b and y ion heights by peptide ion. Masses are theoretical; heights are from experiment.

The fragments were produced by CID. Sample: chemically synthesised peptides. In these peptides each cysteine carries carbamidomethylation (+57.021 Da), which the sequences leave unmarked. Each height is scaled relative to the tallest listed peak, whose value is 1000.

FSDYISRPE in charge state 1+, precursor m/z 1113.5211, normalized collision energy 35
(350.135, 20) <b3>
(401.214, 10) <y3>
(488.246, 10) <y4>
(513.198, 30) <b4>
(601.330, 20) <y5>
(626.282, 40) <b5>
(764.394, 1000) <y6>
(869.415, 300) <b7>
(879.421, 60) <y7>
(966.453, 60) <y8>

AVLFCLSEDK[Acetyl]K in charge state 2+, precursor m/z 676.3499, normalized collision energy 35
(284.197, 50) <b3>
(317.218, 40) <y2>
(431.265, 40) <b4>
(432.245, 70) <y3>
(461.221, 10) <y7^2>
(534.755, 50) <y8^2>
(561.288, 90) <y4>
(591.296, 330) <b5>
(648.320, 1000) <y5>
(704.380, 100) <b6>
(761.404, 130) <y6>
(791.412, 50) <b7>
(920.455, 50) <b8>
(921.435, 220) <y7>
(1035.482, 50) <b9>
(1068.503, 180) <y8>
(1181.587, 60) <y9>
(1205.587, 90) <b10>

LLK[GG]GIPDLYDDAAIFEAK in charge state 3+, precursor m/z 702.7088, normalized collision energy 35
(218.150, 60) <y2>
(227.175, 20) <b2>
(347.193, 120) <y3>
(368.739, 10) <b6^2>
(375.213, 10) <y7^2>
(426.253, 30) <b7^2>
(432.727, 10) <y8^2>
(469.313, 300) <b3>
(482.795, 50) <b8^2>
(490.240, 90) <y9^2>
(494.261, 650) <y4>
(526.335, 140) <b4>
(564.327, 40) <b9^2>
(571.772, 110) <y10^2>
(607.345, 450) <y5>
(621.840, 130) <b10^2>
(628.314, 100) <y11^2>
(639.419, 1000) <b5>
(678.382, 570) <y6>
(679.354, 620) <b11^2>
(685.827, 110) <y12^2>
(714.872, 20) <b12^2>
(736.472, 80) <b6>
(749.419, 190) <y7>
(750.391, 450) <b13^2>
(790.896, 70) <y14^2>
(806.933, 230) <b14^2>
(819.406, 90) <y15^2>
(851.499, 120) <b7>
(864.446, 260) <y8>
(880.467, 20) <b15^2>
(940.475, 200) <y16^2>
(944.988, 110) <b16^2>
(964.583, 200) <b8>
(979.473, 420) <y9>
(980.507, 510) <b17^2>
(997.017, 20) <y17^2>
(1127.646, 30) <b9>
(1142.536, 120) <y10>

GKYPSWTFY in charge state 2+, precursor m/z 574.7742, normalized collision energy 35
(182.081, 250) <y1>
(186.124, 220) <b2>
(329.150, 350) <y2>
(349.187, 380) <b3>
(430.197, 290) <y3>
(446.240, 170) <b4>
(484.237, 350) <b8^2>
(533.272, 150) <b5>
(546.263, 20) <y8^2>
(616.277, 110) <y4>
(703.309, 150) <y5>
(719.351, 660) <b6>
(800.361, 740) <y6>
(820.399, 440) <b7>
(963.425, 750) <y7>
(967.467, 1000) <b8>

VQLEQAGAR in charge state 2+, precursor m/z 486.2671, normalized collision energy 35
(175.119, 20) <y1>
(228.134, 380) <b2>
(246.156, 10) <y2>
(303.178, 70) <y3>
(341.218, 100) <b3>
(372.704, 10) <y7^2>
(374.215, 70) <y4>
(436.733, 70) <y8^2>
(470.261, 50) <b4>
(502.273, 100) <y5>
(598.320, 30) <b5>
(631.316, 260) <y6>
(669.357, 40) <b6>
(726.378, 10) <b7>
(744.400, 1000) <y7>
(797.415, 20) <b8>

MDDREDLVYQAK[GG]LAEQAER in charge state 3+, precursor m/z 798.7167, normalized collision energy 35
(304.162, 90) <y2>
(375.199, 130) <y3>
(408.714, 20) <y7^2>
(438.182, 10) <b7^2>
(487.716, 30) <b8^2>
(503.257, 300) <y4>
(518.203, 20) <b4>
(529.783, 200) <y8^2>
(565.302, 230) <y9^2>
(569.248, 20) <b9^2>
(629.331, 60) <y10^2>
(632.300, 470) <y5>
(633.277, 230) <b10^2>
(647.245, 30) <b5>
(668.796, 90) <b11^2>
(703.337, 1000) <y6>
(710.863, 250) <y11^2>
(762.272, 120) <b6>
(789.865, 90) <b12^2>
(816.421, 820) <y7>
(846.406, 110) <b13^2>
(874.452, 20) <y14^2>
(875.356, 240) <b7>
(881.925, 120) <b14^2>
(938.974, 10) <y15^2>
(946.446, 130) <b15^2>
(974.425, 950) <b8>
(1010.476, 30) <b16^2>
(1017.024, 10) <y16^2>
(1045.994, 40) <b17^2>
(1058.559, 230) <y8>
(1110.516, 180) <b18^2>
(1129.596, 230) <y9>
(1132.051, 60) <y18^2>
(1137.488, 360) <b9>
(1257.655, 60) <y10>
(1265.547, 250) <b10>
(1336.584, 210) <b11>
(1420.718, 20) <y11>

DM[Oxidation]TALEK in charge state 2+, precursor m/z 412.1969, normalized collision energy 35
(147.113, 100) <y1>
(263.070, 200) <b2>
(276.155, 160) <y2>
(354.683, 80) <y6^2>
(364.117, 70) <b3>
(389.239, 240) <y3>
(435.154, 30) <b4>
(460.277, 180) <y4>
(548.238, 130) <b5>
(561.324, 1000) <y5>
(677.281, 120) <b6>
(708.360, 140) <y6>